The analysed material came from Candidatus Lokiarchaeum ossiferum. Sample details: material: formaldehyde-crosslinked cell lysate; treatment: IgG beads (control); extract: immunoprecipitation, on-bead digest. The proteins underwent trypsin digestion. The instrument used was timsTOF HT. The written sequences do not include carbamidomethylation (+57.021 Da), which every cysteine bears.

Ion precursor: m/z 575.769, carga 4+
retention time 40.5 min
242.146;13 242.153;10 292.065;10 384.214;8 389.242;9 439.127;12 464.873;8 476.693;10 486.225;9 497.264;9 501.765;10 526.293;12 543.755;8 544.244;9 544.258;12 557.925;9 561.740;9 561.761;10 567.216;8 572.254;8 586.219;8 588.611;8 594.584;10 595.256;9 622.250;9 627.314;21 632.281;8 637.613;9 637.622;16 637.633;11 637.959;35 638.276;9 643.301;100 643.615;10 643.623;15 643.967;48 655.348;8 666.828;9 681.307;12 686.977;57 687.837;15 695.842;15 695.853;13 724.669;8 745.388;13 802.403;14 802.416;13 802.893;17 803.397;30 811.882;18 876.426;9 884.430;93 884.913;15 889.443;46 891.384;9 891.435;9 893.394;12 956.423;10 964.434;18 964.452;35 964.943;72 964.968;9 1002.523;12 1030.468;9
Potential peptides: {"GALMCYDVHNHLSFEHLEK": "99%"}
Modifications: only the fixed ones
Cleavages seen: 14 of 18
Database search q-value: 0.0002
Order not shown by the fragments: G1-A2, N10-H11, L17-K19
Fragment annotation: b3 242.153; y3 389.242; internal CYD 439.127; y12^3+ 497.264; y8^2+ 501.765; y4 526.293; y17^4+ 543.755; y10^2+ 627.314; b16^3+ 637.959; y15^3+ 643.301; y5 655.348; y16^3+ 686.977; y11^2+ 695.842; y17^3+ 724.669; y12^2+ 745.388; y6 802.416; y13^2+ 802.893; y13^2+ isotope 803.397; y14^2+ 884.430; y7 889.443; b16^2+ 956.423; y15^2+ 964.434; y8 1002.523